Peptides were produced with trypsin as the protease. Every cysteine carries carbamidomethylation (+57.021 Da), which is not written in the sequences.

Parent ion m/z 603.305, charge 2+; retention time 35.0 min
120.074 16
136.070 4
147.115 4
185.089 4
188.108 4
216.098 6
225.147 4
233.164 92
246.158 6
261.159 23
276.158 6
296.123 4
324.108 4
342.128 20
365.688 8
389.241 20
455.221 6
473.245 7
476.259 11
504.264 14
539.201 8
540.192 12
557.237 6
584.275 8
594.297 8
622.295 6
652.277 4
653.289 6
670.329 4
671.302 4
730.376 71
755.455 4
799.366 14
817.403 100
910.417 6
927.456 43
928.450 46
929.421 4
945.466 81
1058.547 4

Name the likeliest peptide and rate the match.
1. FIQSPEDLEK, probability 99%

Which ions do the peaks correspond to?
{"147.115": "y1", "276.158": "y2", "389.241": "y3", "504.264": "y4", "730.376": "y6", "365.688": "y6(2+)", "945.466": "y8", "473.245": "y8(2+)", "1058.547": "y9", "261.159": "b2", "476.259": "b4", "817.403": "b7", "927.456": "y8-H2O", "928.450": "y8-NH3", "799.366": "b7-H2O", "233.164": "a2", "594.297": "parent-H2O(2+)", "188.108": "QS-CO internal", "216.098": "QS internal", "342.128": "PED internal", "455.221": "PEDL internal"}